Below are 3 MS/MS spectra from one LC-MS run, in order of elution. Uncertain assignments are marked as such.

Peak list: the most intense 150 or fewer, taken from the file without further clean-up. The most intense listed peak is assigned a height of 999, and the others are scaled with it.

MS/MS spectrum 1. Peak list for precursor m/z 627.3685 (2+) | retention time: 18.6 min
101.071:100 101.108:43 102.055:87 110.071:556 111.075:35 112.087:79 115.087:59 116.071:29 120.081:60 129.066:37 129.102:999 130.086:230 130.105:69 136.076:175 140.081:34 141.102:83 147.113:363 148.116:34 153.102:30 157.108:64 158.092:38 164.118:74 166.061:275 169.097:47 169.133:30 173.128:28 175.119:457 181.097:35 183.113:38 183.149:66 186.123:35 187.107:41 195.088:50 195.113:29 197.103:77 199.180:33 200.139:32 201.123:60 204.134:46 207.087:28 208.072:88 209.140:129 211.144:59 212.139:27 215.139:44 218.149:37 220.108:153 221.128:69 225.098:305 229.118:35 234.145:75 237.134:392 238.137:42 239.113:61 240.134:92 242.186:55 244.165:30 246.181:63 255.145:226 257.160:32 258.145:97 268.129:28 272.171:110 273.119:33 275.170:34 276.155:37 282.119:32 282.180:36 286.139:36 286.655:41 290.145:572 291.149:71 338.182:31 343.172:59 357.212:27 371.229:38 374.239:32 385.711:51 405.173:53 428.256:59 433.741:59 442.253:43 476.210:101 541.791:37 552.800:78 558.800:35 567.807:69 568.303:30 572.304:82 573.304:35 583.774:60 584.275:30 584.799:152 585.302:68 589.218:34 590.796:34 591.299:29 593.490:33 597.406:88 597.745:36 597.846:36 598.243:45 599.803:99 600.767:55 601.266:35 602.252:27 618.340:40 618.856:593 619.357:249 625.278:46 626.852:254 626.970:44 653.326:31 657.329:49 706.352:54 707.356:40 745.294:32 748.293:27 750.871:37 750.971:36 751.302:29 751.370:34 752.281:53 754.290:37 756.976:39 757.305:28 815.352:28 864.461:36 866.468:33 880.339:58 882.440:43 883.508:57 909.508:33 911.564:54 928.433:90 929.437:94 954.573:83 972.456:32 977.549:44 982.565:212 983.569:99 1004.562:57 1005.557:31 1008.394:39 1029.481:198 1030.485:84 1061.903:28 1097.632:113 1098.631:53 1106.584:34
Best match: RGEK[+57.0215]ELLVPR - medium, 70%
Annotation: 618.856 parent-NH3++, 175.119 y1+, 619.357 parent-NH3++ isotope, 255.145 y2-NH3+, 982.565 b8+, 1097.632 y9+, 272.171 y2+, 983.569 b8+ isotope, 597.406 y5+, 102.055 imm E, 954.573 a8+, 112.087 imm R-NH3, 197.103 b2-NH3+, 157.108 y1-H2O+, 433.741 b7-NH3++, 343.172 b3+, 883.508 b7+, 911.564 y7+, 1098.631 y9+ isotope, 385.711 b6++, 657.329 b5+, 442.253 b7++, 158.092 y1-NH3+, 866.468 b7-NH3+

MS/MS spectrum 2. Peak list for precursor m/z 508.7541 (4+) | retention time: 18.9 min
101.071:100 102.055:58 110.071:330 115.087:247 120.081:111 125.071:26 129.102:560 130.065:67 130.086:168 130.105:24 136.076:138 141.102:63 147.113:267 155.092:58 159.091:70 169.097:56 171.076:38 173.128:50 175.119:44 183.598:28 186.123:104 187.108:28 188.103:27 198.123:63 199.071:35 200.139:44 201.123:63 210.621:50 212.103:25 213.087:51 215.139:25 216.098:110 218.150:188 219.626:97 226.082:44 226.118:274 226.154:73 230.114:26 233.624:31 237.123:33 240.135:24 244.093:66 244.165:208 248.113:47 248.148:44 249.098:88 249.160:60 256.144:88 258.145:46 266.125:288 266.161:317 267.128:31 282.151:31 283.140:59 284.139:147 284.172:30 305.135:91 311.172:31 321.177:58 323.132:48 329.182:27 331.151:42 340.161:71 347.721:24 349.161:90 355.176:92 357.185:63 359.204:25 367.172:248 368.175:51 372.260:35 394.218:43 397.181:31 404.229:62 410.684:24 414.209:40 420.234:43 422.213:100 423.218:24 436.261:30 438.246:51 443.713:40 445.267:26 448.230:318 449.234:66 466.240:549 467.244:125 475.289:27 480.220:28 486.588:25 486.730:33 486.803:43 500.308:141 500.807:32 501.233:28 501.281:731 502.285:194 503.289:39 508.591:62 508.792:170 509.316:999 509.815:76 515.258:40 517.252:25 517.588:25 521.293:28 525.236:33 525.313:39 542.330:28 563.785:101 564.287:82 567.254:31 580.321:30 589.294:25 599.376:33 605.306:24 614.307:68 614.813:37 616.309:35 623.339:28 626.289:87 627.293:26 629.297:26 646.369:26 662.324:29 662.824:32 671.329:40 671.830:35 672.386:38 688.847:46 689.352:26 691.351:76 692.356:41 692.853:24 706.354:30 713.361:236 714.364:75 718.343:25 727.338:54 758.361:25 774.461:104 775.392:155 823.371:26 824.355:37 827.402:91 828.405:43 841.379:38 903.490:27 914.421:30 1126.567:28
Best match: HQTVPQNTGGK[+57.0215]NPDPWAK - medium, 70%
Annotation: 501.281 y4+, 129.102 y1-H2O+, 466.240 b4+, 110.071 imm H, 448.230 b4-H2O+, 266.125 b2+, 226.118 int PQ, 147.113 y1+, 367.172 b3+, 713.361 y6+, 502.285 y4+ isotope, 218.150 y2+, 130.086 y1-NH3+, 284.139 int PW, 467.244 b4+ isotope, 216.098 int NT, 563.785 y10++, 101.071 imm Q, 355.176 int PWA, 827.402 y7+, 349.161 b3-H2O+, 256.144 int PW-CO, 249.098 b2-NH3+, 564.287 y10++ isotope, 691.351 b6+, 714.364 y6+ isotope, 340.161 int PQN, 159.091 imm W, 614.307 y11++, 449.234 b4-H2O+ isotope, 201.123 y2-NH3+, 198.123 int PQ-CO, 357.185 y6++, 404.229 y3+, 438.246 a4+, 213.087 int PD, 368.175 b3+ isotope, 248.113 b2-H2O+, 200.139 y2-H2O+, 828.405 y7+ isotope, 692.356 b6+ isotope, 671.329 y12++, 414.209 y7++, 503.289 y4+ 2nd isotope, 614.813 y11++ isotope, 671.830 y12++ isotope, 616.309 y5+, 662.824 y12-H2O++ isotope, 567.254 int PDPWA, 233.624 b4++, 267.128 b2+ isotope, 282.151 b5++, 311.172 int QTV-H2O, 662.324 y12-H2O++, 1126.567 y10+, 188.103 int NT-CO, 329.182 int QTV, 230.114 int QT, 629.297 b17+++, 212.103 int NP, 605.306 y11-H2O++, 130.105 y1-H2O+ isotope

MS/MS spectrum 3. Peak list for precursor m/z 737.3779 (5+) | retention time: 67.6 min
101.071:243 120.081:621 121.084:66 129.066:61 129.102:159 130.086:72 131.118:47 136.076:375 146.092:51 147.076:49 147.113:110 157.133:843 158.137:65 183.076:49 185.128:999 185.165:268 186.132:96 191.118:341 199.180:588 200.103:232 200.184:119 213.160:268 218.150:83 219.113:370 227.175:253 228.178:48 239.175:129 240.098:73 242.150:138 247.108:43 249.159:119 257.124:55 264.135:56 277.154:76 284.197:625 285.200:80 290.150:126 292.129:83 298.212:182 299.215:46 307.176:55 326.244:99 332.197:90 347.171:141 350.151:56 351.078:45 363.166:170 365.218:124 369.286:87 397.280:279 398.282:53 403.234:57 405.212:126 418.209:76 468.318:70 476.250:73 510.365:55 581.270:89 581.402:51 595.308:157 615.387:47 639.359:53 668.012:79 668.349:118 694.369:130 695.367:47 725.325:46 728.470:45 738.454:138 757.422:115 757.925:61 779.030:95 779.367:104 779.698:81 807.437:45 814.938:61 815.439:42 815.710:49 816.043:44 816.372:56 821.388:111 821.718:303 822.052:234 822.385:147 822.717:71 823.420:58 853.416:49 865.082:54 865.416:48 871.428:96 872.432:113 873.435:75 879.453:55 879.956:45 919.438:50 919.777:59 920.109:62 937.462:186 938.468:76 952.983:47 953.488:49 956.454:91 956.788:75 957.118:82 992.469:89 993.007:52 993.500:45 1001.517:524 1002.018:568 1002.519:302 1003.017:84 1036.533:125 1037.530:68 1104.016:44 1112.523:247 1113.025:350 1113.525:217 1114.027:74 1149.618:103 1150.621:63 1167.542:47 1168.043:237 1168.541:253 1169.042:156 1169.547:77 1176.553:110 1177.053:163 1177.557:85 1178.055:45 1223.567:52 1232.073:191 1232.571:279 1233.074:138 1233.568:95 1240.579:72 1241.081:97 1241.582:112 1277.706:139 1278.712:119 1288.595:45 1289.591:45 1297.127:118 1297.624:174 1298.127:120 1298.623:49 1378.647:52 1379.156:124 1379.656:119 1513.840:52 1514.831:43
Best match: ALVLIAFAQYLQQC[+119.0041]PFEDHVKLVNEVTEFAK - fairly high, 90%
Precursor mass error: -1.2 ppm | Cleavages seen: 26 of 30 | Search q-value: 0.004 | Taxon: Homo sapiens | Stretches of unproven order: A1-L2, A8-Q9, H19-V20, T27-E28
Annotation: 185.128 b2+, 157.133 a2+, 284.197 b3+, 120.081 imm F, 199.180 int LI-CO, 1002.018 y17++ isotope, 1001.517 y17++, 136.076 imm Y, 219.113 int AF, 1113.025 y18++ isotope, 191.118 int AF-CO, 1002.519 y17++ 2nd isotope, 397.280 b4+, 1232.571 y20-NH3++ isotope, 185.165 int LV-CO, 213.160 int LV, 227.175 int LI, 1168.541 y19-NH3++ isotope, 1112.523 y18++, 101.071 imm Q, 1168.043 y19-NH3++, 200.103 int AQ, 1113.525 y18++ 2nd isotope, 1232.073 y20-NH3++, 937.462 y8+, 298.212 int LIA, 1297.624 y21++ isotope, 363.166 int AQY, 1177.053 y19++ isotope, 129.102 y1-H2O+, 595.308 y5+, 1169.042 y19-NH3++ 2nd isotope, 347.171 int FAQ, 1277.706 y11+, 242.150 int LQ, 1233.074 y20-NH3++ 2nd isotope, 694.369 y6+, 405.212 int QYL, 290.150 int AFA, 1036.533 y9+, 1379.156 y22++ isotope, 365.218 y3+, 1298.127 y21++ 2nd isotope, 249.159 int YL-CO, 200.184 int LI-CO isotope, 1278.712 y11+ isotope, 1379.656 y22++ 2nd isotope, 668.349 y17+++ isotope, 1297.127 y21++, 757.422 y13++, 1241.582 y20++ 2nd isotope, 147.113 y1+, 1176.553 y19++, 1149.618 y10+, 326.244 int LVL, 1241.081 y20++ isotope, 186.132 b2+ isotope, 1233.568 y20-NH3++ 3rd isotope, 332.197 int IAF, 369.286 a4+, 1177.557 y19++ 2nd isotope, 1003.017 y17++ 3rd isotope, 218.150 y2+, 292.129 int QY, 285.200 b3+ isotope, 668.012 y17+++, 1169.547 y19-NH3++ 3rd isotope, 277.154 int YL, 418.209 int AFAQ, 938.468 y8+ isotope, 1114.027 y18++ 3rd isotope, 476.250 y4-H2O+, 1240.579 y20++, 130.086 y1-NH3+, 1037.530 y9+ isotope, 121.084 imm F isotope, 158.137 a2+ isotope, 1150.621 y10+ isotope, 920.109 y22+++ 2nd isotope, 814.938 y14++, 757.925 y13++ isotope, 919.777 y22+++ isotope, 823.420 y7+, 403.234 int IAFA, 264.135 int QY-CO, 257.124 int QQ, 510.365 b5+, 879.453 y15++, 865.082 y21+++, 398.282 b4+ isotope, 639.359 y11++, 1378.647 y22++, 993.007 y17-NH3++, 1513.840 y13+, 581.402 b6+, 919.438 y22+++, 1298.623 y21++ 3rd isotope, 953.488 y16++ isotope, 228.178 int LI isotope, 865.416 y21+++ isotope, 1167.542 y19-H2O++, 952.983 y16++, 695.367 y6+ isotope, 299.215 int LIA isotope, 725.325 int PFEDHV, 1178.055 y19++ 3rd isotope, 993.500 y17-NH3++ isotope, 879.956 y15++ isotope, 351.078 int QC[+119.0041], 728.470 b7+, 1514.831 y13+ isotope, 815.439 y14++ isotope

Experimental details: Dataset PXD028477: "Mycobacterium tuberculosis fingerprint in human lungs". The study's record names Homo sapiens and Mycobacterium tuberculosis H37Rv. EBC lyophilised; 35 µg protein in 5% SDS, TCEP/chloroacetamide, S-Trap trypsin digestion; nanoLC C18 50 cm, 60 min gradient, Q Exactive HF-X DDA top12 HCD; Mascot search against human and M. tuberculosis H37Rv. Experimental condition: material: exhaled breath condensate; extract: total protein, trypsin digest. Cleaved with trypsin. Spectrometer: Q Exactive HF-X.